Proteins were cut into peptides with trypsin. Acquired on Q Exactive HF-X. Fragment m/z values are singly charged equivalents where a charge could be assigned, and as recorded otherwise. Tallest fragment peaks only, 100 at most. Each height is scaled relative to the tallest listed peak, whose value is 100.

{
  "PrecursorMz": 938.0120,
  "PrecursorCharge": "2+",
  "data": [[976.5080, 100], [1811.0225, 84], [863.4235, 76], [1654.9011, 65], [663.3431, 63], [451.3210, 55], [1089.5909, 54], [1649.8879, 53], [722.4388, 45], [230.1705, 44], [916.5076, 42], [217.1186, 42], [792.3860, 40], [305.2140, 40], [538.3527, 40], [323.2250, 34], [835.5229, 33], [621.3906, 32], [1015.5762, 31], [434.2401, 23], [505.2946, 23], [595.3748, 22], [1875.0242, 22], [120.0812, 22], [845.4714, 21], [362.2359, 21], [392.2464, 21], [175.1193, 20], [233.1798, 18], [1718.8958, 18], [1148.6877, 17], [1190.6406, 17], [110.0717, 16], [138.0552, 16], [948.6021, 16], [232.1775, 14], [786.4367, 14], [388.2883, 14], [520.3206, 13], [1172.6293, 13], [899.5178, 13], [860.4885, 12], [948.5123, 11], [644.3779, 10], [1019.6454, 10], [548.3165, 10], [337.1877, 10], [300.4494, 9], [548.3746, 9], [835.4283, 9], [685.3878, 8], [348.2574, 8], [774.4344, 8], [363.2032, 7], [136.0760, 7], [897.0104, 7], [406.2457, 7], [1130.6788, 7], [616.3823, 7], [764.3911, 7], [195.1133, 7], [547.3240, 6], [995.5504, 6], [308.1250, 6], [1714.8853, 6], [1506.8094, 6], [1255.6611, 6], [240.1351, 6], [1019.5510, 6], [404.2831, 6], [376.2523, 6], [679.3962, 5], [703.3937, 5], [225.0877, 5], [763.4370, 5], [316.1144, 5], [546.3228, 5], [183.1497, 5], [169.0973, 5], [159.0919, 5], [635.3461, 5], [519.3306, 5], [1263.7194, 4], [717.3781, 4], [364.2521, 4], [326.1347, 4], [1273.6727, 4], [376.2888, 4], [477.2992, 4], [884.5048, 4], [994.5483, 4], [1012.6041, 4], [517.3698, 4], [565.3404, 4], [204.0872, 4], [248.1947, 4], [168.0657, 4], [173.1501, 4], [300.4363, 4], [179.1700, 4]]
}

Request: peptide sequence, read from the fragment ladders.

A precursor at m/z 938.0120 with charge 2+ means a neutral mass of 1874.009 Da.

From a start of water plus a proton (19.018), the y ions read from the C-terminal end:
y1 451.3210: +432.3032 = K(+304.21)
y2 538.3527: +87.0317 = S
y3 685.3878: +147.0351 = M(+15.99)
y4 786.4367: +101.0489 = T
y5 899.5178: +113.0811 = L/I
y6 1012.6041: +113.0863 = L/I
MH+ exceeds the last y ion by 862.41, corresponding to an unread stretch

b series, N-terminal end first, starting from the mass of a proton (1.007):
b1 362.2359: +361.2286 = G with the terminal +304.21
b2 548.3165: +186.0806 = W
b3 663.3431: +115.0266 = D
b4 792.3860: +129.0429 = E
b5 863.4235: +71.0375 = A
b6 976.5080: +113.0845 = L/I
b7 1089.5909: +113.0829 = L/I
b8 1190.6406: +101.0497 = T
How far from the last b ion to MH+ minus water? 666.37 = an unread stretch

The peptide assignment is (tmtpro)-GWDEALLTM(ox)SK(tmtpro), for which the calculated mass is 1874.010 Da. Note that the steps do not separate L from I.

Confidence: very strong
Assigned peaks: 159.0919 [immonium W], 305.2140 [whole tag], 316.1144 [int. DEA], 362.2359 [b1], 451.3210 [y1], 520.3206 [a2], 538.3527 [y2], 548.3165 [b2], 621.3906 [y3-CH4SO], 635.3461 [a3], 663.3431 [b3], 685.3878 [y3], 722.4388 [y4-CH4SO], 764.3911 [a4], 786.4367 [y4], 792.3860 [b4], 835.4283 [a5], 835.5229 [y5-CH4SO], 863.4235 [b5], 899.5178 [y5], 948.5123 [a6], 948.6021 [y6-CH4SO], 976.5080 [b6], 1012.6041 [y6], 1019.6454 [y7-CH4SO], 1089.5909 [b7], 1148.6877 [y8-CH4SO], 1172.6293 [b8-H2O], 1190.6406 [b8], 1263.7194 [y9-CH4SO], 1273.6727 [b9-CH4SO], 1875.0242 [precursor]